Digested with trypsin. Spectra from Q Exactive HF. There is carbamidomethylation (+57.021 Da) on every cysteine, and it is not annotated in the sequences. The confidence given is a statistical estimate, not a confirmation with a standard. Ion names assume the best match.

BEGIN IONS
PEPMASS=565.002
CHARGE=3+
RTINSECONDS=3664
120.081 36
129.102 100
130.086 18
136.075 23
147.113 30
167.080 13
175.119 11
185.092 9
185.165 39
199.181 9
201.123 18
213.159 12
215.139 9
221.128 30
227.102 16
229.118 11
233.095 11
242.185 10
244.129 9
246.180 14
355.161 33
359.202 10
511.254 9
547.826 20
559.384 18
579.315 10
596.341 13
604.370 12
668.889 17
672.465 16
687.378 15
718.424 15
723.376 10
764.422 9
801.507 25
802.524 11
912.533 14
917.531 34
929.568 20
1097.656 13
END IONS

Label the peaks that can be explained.
m/z 129.102: y1-H2O
m/z 130.086: y1-NH3
m/z 147.113: y1
m/z 242.185: b2
m/z 246.180: y2
m/z 355.161: PEQ internal
m/z 559.384: y5
m/z 579.315: b5-NH3
m/z 596.341: b5
m/z 672.465: y6
m/z 764.422: b7
m/z 801.507: y7
m/z 912.533: y8-NH3
m/z 929.568: y8
m/z 1097.656: y10

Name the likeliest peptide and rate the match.
LKPEQPAQELSLIVK
Estimated probability: 99%

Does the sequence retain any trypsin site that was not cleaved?
The peptide contains none.

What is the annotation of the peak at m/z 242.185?
The peak at m/z 242.185 belongs to b2, i.e. the first 2 residues (LK), charge 1+.

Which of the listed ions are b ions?
b2, b5 and b7.